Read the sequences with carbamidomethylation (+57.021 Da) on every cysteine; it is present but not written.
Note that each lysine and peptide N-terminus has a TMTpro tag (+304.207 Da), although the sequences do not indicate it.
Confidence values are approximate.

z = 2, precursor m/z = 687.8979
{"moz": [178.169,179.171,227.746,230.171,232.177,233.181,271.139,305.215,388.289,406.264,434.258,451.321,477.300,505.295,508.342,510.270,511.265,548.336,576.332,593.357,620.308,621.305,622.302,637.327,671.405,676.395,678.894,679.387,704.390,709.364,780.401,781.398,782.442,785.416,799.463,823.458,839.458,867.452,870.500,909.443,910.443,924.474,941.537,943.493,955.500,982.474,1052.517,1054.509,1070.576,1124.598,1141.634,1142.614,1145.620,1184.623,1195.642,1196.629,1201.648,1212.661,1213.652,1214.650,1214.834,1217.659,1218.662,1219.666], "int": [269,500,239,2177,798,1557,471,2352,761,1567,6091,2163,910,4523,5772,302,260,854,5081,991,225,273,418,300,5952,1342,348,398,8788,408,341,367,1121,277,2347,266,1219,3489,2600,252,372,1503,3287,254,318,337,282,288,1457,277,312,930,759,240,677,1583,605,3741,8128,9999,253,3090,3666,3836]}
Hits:
1. EAAQYGK, probability 99%
Mods: only the fixed ones
Calculated mass: 1373.7800 Da
Precursor error: +0.9 ppm
Matched intensity: 54%
Backbone bonds with an ion: 6 of 6
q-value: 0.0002
Measured neutral mass: 1373.781 Da
Assigned peaks: 271.14 (int(AAQ)), 305.22 (cleaved tag), 406.26 (a1), 434.26 (b1), 451.32 (y1), 477.30 (a2), 505.30 (b2), 508.34 (y2), 548.34 (a3), 576.33 (b3), 671.41 (y3), 676.40 (a4), 678.89 (precursor-H2O(2+)), 679.39 (precursor-NH3(2+)), 704.39 (b4), 782.44 (y4-NH3), 799.46 (y4), 839.46 (a5), 867.45 (b5), 870.50 (y5), 924.47 (b6), 941.54 (y6)

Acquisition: Sample source (organism): Homo sapiens. Recorded for this sample: material: cells. The peptides result from digestion with trypsin. The fragmentation method was HCD.